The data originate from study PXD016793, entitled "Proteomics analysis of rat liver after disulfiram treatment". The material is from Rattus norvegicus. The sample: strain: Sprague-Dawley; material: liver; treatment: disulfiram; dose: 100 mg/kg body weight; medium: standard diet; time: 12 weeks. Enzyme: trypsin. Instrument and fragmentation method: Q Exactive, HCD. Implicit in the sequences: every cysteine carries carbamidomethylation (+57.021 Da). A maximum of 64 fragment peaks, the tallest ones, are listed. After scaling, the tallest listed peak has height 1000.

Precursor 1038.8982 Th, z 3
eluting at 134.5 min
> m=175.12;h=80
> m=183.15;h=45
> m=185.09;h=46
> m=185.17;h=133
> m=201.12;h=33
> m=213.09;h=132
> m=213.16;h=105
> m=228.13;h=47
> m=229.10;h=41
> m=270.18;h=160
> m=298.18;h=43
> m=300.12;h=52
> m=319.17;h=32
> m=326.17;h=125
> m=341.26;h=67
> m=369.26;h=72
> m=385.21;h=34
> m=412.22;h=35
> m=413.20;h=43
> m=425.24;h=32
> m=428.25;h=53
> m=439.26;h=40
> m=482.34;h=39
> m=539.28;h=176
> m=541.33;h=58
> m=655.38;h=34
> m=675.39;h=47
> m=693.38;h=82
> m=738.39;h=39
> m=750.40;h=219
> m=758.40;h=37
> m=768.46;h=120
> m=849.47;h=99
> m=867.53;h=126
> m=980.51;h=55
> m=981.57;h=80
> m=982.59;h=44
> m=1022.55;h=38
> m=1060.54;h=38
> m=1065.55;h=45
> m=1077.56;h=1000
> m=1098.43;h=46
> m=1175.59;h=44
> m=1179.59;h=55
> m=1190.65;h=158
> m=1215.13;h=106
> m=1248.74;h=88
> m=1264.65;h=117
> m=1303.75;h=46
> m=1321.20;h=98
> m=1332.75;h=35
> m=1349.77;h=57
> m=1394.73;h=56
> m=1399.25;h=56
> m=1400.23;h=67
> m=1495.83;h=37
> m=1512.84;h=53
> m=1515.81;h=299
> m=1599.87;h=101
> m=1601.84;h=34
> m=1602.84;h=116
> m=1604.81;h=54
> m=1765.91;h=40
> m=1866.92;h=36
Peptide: KADIINIVNGPITYSPDILPMVGPHQGVR [very strong, 99%]
Mods: none
Elemental formula: C140H228N38O40S
Monoisotopic mass: 3113.6696 Da
Precursor error: +1.0 ppm
Explained intensity: 73%
Backbone bonds with an ion: 18 of 28
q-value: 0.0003
Stretches of unproven order: K1-I4, G10-I12, P16-D17, P24-V28
Labelled peaks:
> m=175.12;h=80 <y1>
> m=183.15;h=45 <unknown>
> m=185.09;h=46 <int(SP)>
> m=185.17;h=133 <int(IV-28)>
> m=201.12;h=33 <unknown>
> m=213.09;h=132 <int(PD)>
> m=213.16;h=105 <int(IV)>
> m=228.13;h=47 <int(IN)>
> m=229.10;h=41 <int(PM)>
> m=270.18;h=160 <unknown>
> m=298.18;h=43 <unknown>
> m=300.12;h=52 <int(SPD)>
> m=319.17;h=32 <unknown>
> m=326.17;h=125 <int(PDI)>
> m=341.26;h=67 <unknown>
> m=369.26;h=72 <unknown>
> m=385.21;h=34 <unknown>
> m=412.22;h=35 <unknown>
> m=413.20;h=43 <int(SPDI)>
> m=425.24;h=32 <y8(2+)>
> m=428.25;h=53 <b4>
> m=439.26;h=40 <int(PDIL)>
> m=482.34;h=39 <unknown>
> m=539.28;h=176 <y10(2+)>
> m=541.33;h=58 <b5>
> m=655.38;h=34 <b6>
> m=675.39;h=47 <b13(2+)>
> m=693.38;h=82 <y6>
> m=738.39;h=39 <unknown>
> m=750.40;h=219 <y7>
> m=758.40;h=37 <y14(2+)>
> m=768.46;h=120 <b7>
> m=849.47;h=99 <y8>
> m=867.53;h=126 <b8>
> m=980.51;h=55 <y9>
> m=981.57;h=80 <b9>
> m=982.59;h=44 <unknown>
> m=1022.55;h=38 <unknown>
> m=1060.54;h=38 <y10-17>
> m=1065.55;h=45 <unknown>
> m=1077.56;h=1000 <y10>
> m=1098.43;h=46 <unknown>
> m=1175.59;h=44 <unknown>
> m=1179.59;h=55 <unknown>
> m=1190.65;h=158 <y11>
> m=1215.13;h=106 <unknown>
> m=1248.74;h=88 <b12>
> m=1264.65;h=117 <unknown>
> m=1303.75;h=46 <y12>
> m=1321.20;h=98 <unknown>
> m=1332.75;h=35 <b13-17>
> m=1349.77;h=57 <b13>
> m=1394.73;h=56 <unknown>
> m=1399.25;h=56 <unknown>
> m=1400.23;h=67 <unknown>
> m=1495.83;h=37 <b14-17>
> m=1512.84;h=53 <b14>
> m=1515.81;h=299 <y14>
> m=1599.87;h=101 <b15>
> m=1601.84;h=34 <unknown>
> m=1602.84;h=116 <y15>
> m=1604.81;h=54 <unknown>
> m=1765.91;h=40 <y16>
> m=1866.92;h=36 <unknown>